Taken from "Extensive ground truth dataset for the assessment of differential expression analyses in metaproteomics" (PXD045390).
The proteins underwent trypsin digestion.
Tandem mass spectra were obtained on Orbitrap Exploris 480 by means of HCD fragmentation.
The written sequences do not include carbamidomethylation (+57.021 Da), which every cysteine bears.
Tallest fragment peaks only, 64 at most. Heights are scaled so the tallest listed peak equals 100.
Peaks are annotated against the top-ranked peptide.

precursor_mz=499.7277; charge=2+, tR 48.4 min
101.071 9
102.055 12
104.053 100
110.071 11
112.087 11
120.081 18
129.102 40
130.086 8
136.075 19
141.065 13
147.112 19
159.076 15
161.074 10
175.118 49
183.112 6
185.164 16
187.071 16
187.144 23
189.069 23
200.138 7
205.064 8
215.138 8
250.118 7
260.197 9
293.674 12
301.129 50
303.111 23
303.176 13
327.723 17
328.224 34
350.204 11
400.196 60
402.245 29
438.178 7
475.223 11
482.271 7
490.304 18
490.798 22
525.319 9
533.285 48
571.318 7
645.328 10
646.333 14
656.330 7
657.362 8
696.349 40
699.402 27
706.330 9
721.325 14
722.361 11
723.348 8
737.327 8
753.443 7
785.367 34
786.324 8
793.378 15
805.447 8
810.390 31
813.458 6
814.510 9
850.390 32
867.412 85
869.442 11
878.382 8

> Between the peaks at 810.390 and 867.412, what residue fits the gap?
Taking the difference yields 57.022, in agreement with glycine (G), residue mass 57.021.

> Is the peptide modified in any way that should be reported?
No, nothing to report.

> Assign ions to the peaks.
| m/z | ion |
|---|---|
| 175.12 | y1 +R |
| 303.18 | y2 +Q |
| 402.25 | y3 +V |
| 533.29 | y4 +M |
| 696.35 | y5 +Y |
| 810.39 | y6 +N |
| 867.41 | y7 +G |
| 189.07 | b2 +MG |
| 303.11 | b3 +N |
| 850.39 | y7-NH3 |
| 161.07 | a2 |
| 101.07 | imm. Q |
| 104.05 | imm. M |
| 112.09 | imm. R-NH3 |
| 136.08 | imm. Y |

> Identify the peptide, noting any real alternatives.
MGNYMVQR
Assignment confidence: 0.90

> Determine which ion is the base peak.
Peak m/z 104.053 -> imm. M: the immonium ion of methionine.